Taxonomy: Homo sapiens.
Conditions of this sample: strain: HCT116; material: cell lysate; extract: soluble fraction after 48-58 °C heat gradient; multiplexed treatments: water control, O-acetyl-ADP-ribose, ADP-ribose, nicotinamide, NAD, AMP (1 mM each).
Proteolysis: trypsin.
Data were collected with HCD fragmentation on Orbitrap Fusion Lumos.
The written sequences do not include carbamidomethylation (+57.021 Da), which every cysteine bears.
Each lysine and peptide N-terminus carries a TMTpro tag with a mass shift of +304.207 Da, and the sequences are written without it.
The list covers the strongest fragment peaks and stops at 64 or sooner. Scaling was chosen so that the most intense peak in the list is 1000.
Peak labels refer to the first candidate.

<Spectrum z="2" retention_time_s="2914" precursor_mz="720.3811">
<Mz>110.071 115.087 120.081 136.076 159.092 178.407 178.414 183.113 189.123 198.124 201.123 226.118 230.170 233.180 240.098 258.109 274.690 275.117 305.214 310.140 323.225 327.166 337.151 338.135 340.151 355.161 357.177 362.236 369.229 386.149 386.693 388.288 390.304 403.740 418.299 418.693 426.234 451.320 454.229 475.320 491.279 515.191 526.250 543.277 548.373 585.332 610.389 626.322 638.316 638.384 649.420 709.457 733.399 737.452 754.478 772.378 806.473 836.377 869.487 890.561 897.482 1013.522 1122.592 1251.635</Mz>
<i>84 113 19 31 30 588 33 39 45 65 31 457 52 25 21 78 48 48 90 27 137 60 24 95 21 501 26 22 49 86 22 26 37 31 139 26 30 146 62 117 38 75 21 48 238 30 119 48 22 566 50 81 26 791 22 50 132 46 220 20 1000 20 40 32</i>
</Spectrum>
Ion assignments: y2 = 189.123, y5 = 543.277, b1 = 418.299, b2 = 475.320, b3 = 638.384, b4 = 737.452, b5 = 897.482, b7 = 1122.592, b8 = 1251.635, y5-17 = 526.250, a1 = 390.304, a3 = 610.389, a4 = 709.457, a5 = 869.487, internal PQ-28 = 198.124, internal PQ = 226.118, internal QE-18 = 240.098, internal QE = 258.109, internal PQE-18 = 337.151, internal PQE = 355.161, internal QEV = 357.177, internal CPQ = 386.149, internal PQEV = 454.229, internal CPQE = 515.191, immonium Y = 136.076, whole tag = 305.214
Ranking:
1) LGYVCPQEVA (prob. 99%)
Mods: only the fixed ones; Monoisotopic mass: 1438.7451 Da; Error: +1.8 ppm; Matched intensity: 65%; Bonds covered: 7 of 9; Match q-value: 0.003; Neutral mass: 1438.748 Da; Specificity: one end was not made by the enzyme; Order taken from the database: P6-Q7, V9-A10